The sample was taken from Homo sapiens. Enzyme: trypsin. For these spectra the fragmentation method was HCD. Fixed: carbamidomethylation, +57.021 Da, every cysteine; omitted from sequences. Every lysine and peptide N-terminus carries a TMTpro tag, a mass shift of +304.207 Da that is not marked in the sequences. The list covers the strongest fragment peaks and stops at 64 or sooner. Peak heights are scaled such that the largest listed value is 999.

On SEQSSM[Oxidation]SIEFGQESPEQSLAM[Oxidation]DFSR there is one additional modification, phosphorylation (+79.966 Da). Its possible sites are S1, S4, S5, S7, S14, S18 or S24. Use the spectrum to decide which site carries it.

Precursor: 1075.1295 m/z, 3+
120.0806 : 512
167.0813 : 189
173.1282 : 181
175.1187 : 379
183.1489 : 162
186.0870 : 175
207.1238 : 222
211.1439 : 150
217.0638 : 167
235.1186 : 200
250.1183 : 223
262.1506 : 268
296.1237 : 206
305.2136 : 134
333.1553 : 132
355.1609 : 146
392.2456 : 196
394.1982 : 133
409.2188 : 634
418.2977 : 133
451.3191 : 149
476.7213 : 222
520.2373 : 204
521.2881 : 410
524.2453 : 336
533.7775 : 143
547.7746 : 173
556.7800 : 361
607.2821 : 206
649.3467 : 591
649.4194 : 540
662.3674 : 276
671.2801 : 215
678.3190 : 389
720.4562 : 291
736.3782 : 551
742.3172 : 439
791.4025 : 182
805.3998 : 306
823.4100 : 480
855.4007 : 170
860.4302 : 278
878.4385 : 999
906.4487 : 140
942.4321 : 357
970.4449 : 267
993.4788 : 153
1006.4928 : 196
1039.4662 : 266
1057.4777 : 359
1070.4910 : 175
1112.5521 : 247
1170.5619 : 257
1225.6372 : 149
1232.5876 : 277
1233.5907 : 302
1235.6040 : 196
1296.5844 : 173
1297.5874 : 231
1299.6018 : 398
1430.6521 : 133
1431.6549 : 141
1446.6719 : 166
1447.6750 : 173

The modification resides on S14; written in full, SEQSSM[Oxidation]SIEFGQES[Phospho]PEQSLAM[Oxidation]DFSR. Judged by y8 at 942.4321, y9 at 1070.4910 and y11 at 1296.5844, the fit is to S14 and not to S18. Putting the modification on S14 matches b7 at 1057.4777, b8 at 1170.5619 and b9 at 1299.6018; putting it on S7 does not. b5 at 823.4100, b7 at 1057.4777 and b9 at 1299.6018 will fit S14 but will not fit S5.

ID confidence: 99%
Ion assignments:
y1: 175.1187
y2: 262.1506
y3: 409.2188
y4: 524.2453
y5: 671.2801
y6: 742.3172
y7: 855.4007
y8: 942.4321
y9: 1070.4910
y11: 1296.5844
b1: 392.2456
b2: 521.2881
b3: 649.3467
b4: 736.3782
b5: 823.4100
b6: 970.4449
b7: 1057.4777
b8: 1170.5619
b9: 1299.6018
b10: 1446.6719
y5-CH4SO: 607.2821
y6-CH4SO: 678.3190
y7-CH4SO: 791.4025
y8-CH4SO: 878.4385
y9-CH4SO: 1006.4928
y11-CH4SO: 1232.5876
b5-H2O: 805.3998
b6-CH4SO: 906.4487
b7-CH4SO: 993.4788
b7-H2O: 1039.4662
b9-CH4SO: 1235.6040
internal-GQ: 186.0870
internal-FGQ: 333.1553
internal-PEQ: 355.1609
immonium F: 120.0806
whole tag: 305.2136
y11-CH4SO isotope: 1233.5907
y11 isotope: 1297.5874
b10 isotope: 1447.6750